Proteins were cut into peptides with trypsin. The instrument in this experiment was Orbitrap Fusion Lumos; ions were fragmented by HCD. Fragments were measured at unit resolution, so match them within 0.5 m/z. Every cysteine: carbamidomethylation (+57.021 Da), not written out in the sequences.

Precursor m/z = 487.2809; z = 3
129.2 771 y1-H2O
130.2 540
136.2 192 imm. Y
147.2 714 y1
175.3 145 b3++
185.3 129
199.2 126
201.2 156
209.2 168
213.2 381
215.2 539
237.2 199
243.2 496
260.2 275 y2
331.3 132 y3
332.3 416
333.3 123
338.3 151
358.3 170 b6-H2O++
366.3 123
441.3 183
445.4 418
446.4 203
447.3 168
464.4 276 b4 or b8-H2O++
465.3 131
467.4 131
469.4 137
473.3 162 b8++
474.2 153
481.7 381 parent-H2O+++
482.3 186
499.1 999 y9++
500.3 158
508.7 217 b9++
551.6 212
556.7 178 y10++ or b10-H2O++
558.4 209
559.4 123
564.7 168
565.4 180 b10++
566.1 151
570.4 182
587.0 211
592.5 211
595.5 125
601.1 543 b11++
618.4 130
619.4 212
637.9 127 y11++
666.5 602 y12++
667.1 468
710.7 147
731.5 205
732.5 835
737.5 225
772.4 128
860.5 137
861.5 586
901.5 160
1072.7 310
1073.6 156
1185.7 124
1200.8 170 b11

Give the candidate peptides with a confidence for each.
KGYDLRPDAIAIK
Confidence: 99%

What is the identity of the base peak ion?
The signal at m/z 499.1 corresponds to y9++, namely the last 9 residues (LRPDAIAIK), charge 2+.

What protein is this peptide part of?
Nebulin (NEB, P20929), residues 1794 to 1806.

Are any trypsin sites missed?
It contains 1, located after K1.

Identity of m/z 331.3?
At m/z 331.3: y3, corresponding to the last 3 residues (AIK), charge 1+.